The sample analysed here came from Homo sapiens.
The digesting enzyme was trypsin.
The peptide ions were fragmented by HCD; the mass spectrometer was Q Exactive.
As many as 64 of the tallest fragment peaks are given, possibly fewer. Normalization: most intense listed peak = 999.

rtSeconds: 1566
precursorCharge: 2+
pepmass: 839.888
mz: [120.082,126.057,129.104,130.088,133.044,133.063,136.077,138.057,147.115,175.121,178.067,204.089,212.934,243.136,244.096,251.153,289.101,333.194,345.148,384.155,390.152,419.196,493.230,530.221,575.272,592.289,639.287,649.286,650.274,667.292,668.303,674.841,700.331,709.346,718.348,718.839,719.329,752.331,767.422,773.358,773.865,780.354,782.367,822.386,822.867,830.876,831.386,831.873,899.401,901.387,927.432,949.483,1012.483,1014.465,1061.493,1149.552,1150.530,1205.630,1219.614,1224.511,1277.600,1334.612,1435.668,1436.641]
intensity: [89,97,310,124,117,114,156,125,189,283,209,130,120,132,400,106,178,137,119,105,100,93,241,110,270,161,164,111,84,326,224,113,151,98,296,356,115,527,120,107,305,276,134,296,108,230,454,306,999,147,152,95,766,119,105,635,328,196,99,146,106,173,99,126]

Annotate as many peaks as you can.
120.082: imm(F); 133.044: imm(C(cam)); 175.121: y1+; 244.096: b2+; 251.153: HL internal; 333.194: y3+; 345.148: b3+; 384.155: b4-H2O+; 493.230: y4+; 530.221: b5+; 575.272: y9++; 592.289: y5+; 639.287: y10++; 649.286: b6-H2O+; 667.292: b6+; 709.346: y12-H2O++; 718.348: y12++; 752.331: y6+; 773.358: y13-H2O++; 773.865: y13-NH3++; 780.354: b7+; 782.367: y13++; 830.876: p-H2O++; 899.401: y7+; 927.432: b8+; 1012.483: y8+; 1149.552: y9+; 1277.600: y10+; 1334.612: y11+; 1435.668: y12+

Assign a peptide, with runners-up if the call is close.
* DQTGQHLFC(cam)VC(cam)GTR [high]

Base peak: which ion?
The peak at m/z 899.401 belongs to y7+, i.e. the last 7 residues (FCVCGTR), charge 1+.

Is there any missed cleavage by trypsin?
It has none.

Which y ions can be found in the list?
y1, y3, y4, y5, y6, y7, y8, y9, y10, y11, y12 and y13.